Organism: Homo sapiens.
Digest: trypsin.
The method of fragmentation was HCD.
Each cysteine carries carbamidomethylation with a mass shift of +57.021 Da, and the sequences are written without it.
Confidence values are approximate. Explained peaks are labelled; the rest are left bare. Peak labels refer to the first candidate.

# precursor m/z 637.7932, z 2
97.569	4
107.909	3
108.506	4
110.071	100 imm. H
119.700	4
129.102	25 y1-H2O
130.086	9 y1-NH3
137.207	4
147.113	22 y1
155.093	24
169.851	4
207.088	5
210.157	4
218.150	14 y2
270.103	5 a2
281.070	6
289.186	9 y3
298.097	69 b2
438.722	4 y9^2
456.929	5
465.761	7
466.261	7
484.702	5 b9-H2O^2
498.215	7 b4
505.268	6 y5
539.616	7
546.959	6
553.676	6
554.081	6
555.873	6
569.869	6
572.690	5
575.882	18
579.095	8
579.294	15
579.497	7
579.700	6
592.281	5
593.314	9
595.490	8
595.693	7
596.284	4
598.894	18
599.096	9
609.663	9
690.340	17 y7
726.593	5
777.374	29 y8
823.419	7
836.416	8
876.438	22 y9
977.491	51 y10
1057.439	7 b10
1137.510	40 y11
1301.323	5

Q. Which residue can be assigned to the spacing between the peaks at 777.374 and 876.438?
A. The gap comes to 99.064. The residue that fits is valine (V), residue mass 99.068.

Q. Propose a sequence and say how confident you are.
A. HCTVSGQTDAAK
Match confidence: confident

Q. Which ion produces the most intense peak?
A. The peak at m/z 110.071 is imm. H: the immonium ion of histidine.

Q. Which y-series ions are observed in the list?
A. y1, y2, y3, y5, y7, y8, y9, y10 and y11.

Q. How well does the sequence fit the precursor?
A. Error -0.2 ppm vs. calculated m/z 637.7933.

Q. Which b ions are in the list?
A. b2, b4 and b10.